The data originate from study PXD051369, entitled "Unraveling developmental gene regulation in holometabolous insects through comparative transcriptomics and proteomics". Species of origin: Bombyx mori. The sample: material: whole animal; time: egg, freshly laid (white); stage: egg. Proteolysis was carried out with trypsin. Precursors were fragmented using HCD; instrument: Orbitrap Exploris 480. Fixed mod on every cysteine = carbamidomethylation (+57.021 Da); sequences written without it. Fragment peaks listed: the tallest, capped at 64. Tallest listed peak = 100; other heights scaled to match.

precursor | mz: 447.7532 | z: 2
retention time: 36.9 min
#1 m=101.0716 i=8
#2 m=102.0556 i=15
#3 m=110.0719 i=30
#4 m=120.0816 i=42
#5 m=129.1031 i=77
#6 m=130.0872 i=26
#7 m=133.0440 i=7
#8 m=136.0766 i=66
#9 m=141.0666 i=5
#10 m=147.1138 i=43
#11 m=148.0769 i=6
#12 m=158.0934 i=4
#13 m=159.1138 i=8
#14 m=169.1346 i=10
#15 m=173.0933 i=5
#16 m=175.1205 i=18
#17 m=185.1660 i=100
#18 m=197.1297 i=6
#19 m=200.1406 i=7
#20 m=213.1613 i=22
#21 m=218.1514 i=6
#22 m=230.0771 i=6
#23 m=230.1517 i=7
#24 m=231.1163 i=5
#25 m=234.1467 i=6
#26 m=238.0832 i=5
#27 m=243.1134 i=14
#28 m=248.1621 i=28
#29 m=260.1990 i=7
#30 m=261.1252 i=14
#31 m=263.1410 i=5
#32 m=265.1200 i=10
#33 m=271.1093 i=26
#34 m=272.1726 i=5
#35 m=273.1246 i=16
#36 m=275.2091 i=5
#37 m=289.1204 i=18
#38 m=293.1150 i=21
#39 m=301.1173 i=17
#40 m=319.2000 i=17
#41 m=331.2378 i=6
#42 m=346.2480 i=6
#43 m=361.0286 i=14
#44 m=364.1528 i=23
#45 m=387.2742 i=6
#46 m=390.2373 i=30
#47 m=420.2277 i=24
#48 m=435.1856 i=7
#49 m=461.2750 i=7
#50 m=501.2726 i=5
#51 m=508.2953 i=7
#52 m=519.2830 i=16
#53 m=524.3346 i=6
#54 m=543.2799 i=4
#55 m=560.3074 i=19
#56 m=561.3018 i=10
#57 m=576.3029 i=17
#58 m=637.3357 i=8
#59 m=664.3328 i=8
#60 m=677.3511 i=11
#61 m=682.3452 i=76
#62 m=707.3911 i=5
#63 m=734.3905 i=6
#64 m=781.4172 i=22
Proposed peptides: {"IVYEAATK": "99%"}
Mods: none; Chemical formula: C41H67N9O13; Calculated mass: 893.4858 Da; Precursor mass error: +6.7 ppm; Matched intensity: 59%; Bond coverage: 7 of 7; Protein match: Aldehyde dehydrogenase domain-containing protein (692988, A0A8R2M378); Location: 258-265; Taxon: Bombyx mori; Measured neutral mass: 893.492 Da; Order not fixed by the main ion series: none
Fragment ions:
102.06 imm(E)
129.10 y1-H2O
130.09 y1-NH3
136.08 imm(Y)
147.11 y1
173.09 internal-AT
185.17 a2
213.16 b2
230.15 y2-H2O
248.16 y2
263.14 internal-VY
265.12 internal-YE-CO
293.12 internal-YE
319.20 y3
364.15 internal-YEA
390.24 y4
501.27 y5-H2O
519.28 y5
576.30 b5
664.33 y6-H2O
682.35 y6
781.42 y7